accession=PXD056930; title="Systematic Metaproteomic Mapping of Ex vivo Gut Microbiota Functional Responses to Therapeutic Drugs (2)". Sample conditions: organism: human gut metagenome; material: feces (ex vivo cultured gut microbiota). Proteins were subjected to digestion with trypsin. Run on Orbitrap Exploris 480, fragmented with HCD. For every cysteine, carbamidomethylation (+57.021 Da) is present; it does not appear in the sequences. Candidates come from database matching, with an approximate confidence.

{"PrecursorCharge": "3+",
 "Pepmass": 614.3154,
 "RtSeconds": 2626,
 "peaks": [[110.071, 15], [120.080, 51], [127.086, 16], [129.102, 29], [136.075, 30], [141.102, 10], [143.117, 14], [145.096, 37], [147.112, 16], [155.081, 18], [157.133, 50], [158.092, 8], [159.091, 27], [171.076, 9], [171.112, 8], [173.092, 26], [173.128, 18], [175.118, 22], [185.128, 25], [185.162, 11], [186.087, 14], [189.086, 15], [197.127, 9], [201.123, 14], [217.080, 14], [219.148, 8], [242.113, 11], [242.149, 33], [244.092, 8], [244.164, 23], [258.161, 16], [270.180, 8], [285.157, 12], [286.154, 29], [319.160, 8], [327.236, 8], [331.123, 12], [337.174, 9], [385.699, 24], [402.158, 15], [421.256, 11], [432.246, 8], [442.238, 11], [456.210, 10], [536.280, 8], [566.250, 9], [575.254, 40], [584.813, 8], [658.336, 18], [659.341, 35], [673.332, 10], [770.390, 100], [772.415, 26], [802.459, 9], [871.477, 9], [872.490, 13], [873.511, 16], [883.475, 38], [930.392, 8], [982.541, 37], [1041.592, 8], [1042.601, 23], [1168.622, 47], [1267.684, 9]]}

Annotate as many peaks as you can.
175.12  y1+
421.26  y3+
536.28  y4+
673.33  y5+
337.17  y5++
770.39  y6+
385.70  y6++
883.48  y7+
442.24  y7++
982.54  y8+
1168.62  y9+
584.81  y9++
1267.68  y10+
173.09  b2+
158.09  y1-NH3+
155.08  b2-H2O+
242.11  b3-H2O+
145.10  a2+
143.12  internal-AV-CO
171.08  internal-TS-H2O
171.11  internal-AV
186.09  internal-NA
189.09  internal-TS
217.08  internal-SE
244.09  internal-EN
258.16  internal-VW-CO
285.16  internal-NAV
286.15  internal-VW
331.12  internal-SEN
402.16  internal-SENA
110.07  imm H
120.08  imm F
159.09  imm W

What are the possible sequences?
ATSENAVWVLPHDFVR
Posterior probability: 0.99

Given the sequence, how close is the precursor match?
Theoretical m/z = 614.3162, thus error = -1.3 ppm.

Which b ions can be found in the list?
b2.

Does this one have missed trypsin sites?
It has none.